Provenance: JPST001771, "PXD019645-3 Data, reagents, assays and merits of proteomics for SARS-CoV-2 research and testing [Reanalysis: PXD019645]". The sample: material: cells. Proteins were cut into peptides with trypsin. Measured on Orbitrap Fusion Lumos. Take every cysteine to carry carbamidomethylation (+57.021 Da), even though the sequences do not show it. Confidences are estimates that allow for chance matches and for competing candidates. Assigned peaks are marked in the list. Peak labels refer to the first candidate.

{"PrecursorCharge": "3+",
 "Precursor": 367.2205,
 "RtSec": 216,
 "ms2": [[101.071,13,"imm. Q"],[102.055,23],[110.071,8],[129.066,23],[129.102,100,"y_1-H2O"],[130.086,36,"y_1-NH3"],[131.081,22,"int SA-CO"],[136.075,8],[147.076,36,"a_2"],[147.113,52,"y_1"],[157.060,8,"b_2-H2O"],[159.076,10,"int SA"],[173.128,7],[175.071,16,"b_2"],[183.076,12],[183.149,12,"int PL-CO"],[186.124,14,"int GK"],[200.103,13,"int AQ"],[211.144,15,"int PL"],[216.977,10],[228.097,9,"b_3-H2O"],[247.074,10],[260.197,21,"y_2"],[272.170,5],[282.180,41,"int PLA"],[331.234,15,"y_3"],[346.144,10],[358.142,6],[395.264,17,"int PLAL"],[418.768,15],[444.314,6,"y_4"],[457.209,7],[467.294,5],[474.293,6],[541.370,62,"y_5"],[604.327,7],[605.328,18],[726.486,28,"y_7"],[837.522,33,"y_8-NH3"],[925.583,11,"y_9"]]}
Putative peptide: SSAQGKPLALK
Confidence: very strong
Mods: none | Formula: C48H86N14O15 | Calculated mass: 1098.6397 Da | Precursor mass error: -0.0 ppm | Share of listed intensity explained: 77% | Backbone bonds with an ion: 7 of 10 | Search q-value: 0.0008 | Precursor neutral mass: 1098.640 Da | Order taken from the database: A3-Q4, G5-K6